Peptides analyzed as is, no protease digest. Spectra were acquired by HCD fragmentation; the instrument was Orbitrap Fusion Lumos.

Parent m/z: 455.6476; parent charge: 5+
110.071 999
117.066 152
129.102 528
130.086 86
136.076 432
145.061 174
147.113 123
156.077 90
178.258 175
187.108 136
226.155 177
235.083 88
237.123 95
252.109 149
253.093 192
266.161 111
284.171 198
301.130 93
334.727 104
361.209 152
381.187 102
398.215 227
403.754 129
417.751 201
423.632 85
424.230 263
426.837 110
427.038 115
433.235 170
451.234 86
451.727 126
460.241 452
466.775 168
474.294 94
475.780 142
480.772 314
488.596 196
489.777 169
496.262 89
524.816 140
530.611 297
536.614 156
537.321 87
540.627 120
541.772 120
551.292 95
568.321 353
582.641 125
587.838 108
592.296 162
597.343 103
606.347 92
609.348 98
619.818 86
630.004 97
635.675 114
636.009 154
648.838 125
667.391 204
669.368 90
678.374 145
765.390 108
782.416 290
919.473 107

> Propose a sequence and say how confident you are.
* GSPKGNRPAILTYHDVGLNHK: almost certain, 99%

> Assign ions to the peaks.
110.071 immonium H; 117.066 a2+; 129.102 y1-H2O+; 130.086 y1-NH3+; 136.076 immonium Y; 145.061 b2+; 147.113 y1+; 226.155 int PK; 252.109 int NH; 253.093 int HD; 266.161 y2-H2O+; 284.171 y2+; 301.130 int YH; 381.187 y3-NH3+; 398.215 y3+; 424.230 b9-H2O++; 426.837 y19^5; 427.038 y19^5 iso1; 433.235 b9++; 451.234 y8-H2O++; 451.727 y8-NH3++; 460.241 y8++; 480.772 b10-H2O++; 489.777 b10++; 536.614 b15+++; 541.772 y9++; 551.292 y5-NH3+; 568.321 y5+; 587.838 b12-H2O++; 592.296 y10++; 635.675 y17+++; 636.009 y17+++ iso1; 648.838 y11++; 667.391 y6+; 669.368 b13-H2O++; 678.374 b13++; 765.390 y7-NH3+; 782.416 y7+; 919.473 y8+